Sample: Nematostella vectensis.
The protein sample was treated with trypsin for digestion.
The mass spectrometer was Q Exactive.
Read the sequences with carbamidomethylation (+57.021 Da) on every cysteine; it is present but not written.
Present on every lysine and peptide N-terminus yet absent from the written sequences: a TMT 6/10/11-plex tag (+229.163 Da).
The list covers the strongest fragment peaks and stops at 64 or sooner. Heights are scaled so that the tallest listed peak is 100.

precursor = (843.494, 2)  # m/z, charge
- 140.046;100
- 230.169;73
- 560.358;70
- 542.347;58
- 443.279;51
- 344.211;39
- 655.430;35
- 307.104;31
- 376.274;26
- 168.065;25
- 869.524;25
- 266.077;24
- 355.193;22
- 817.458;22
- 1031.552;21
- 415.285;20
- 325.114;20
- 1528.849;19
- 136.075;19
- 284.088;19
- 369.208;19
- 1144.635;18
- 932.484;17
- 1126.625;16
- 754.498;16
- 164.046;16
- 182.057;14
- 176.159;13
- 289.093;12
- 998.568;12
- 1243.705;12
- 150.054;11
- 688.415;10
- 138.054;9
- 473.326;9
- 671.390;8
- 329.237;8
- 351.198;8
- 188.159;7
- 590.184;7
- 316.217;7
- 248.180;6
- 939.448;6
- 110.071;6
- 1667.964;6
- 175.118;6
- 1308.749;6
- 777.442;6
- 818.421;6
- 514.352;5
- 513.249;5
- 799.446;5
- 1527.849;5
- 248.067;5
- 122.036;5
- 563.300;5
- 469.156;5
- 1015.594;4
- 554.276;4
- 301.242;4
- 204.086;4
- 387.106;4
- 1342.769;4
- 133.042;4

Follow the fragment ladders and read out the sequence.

Since the precursor at m/z 843.494 has charge 2+, its neutral mass is 1684.973 Da.

y series (read from the C-terminus; start 19.018, water plus a proton):
y1 376.274: +357.256 = K(+229.16)
y3 560.358: +184.084 = a gap that could be P + S
y4 688.415: +128.057 = Q
y5 817.458: +129.043 = E
y6 932.484: +115.026 = D
y7 1031.552: +99.068 = V
y8 1144.635: +113.083 = L/I
y9 1243.705: +99.070 = V
y10 1342.769: +99.064 = V
Subtract the last y ion from the whole peptide (MH+): 343.21 = N with the terminal +229.16

b-ion series, N-terminus onward, starting at 1.007 (a proton):
b1 344.211: +343.204 = N with the terminal +229.16
b2 443.279: +99.068 = V
b3 542.347: +99.068 = V
b4 655.430: +113.083 = L/I
b5 754.498: +99.068 = V
b6 869.524: +115.026 = D
b7 998.568: +129.044 = E
b8 1126.625: +128.057 = Q
From the last b ion to the whole peptide (MH+, less water): 541.35 = a gap that this step does not resolve

Combined: NVVLVDEQ[184.084]K. These steps give only the mass of each gap. I and L are not distinguished.

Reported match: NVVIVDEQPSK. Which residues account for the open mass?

Gap 184.084 -> PS (184.085)
The peptide's calculated mass is 1684.977 Da.

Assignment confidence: 0.99
Peak assignments: y1 at 376.274, y3 at 560.358, y4 at 688.415, y5 at 817.458, y6 at 932.484, y7 at 1031.552, y8 at 1144.635, y9 at 1243.705, y10 at 1342.769, b1 at 344.211, b2 at 443.279, b3 at 542.347, b4 at 655.430, b5 at 754.498, b6 at 869.524, b7 at 998.568, b8 at 1126.625, y4-NH3 at 671.390, y5-H2O at 799.446, a1 at 316.217, a2 at 415.285, a3 at 514.352, tag ion at 230.169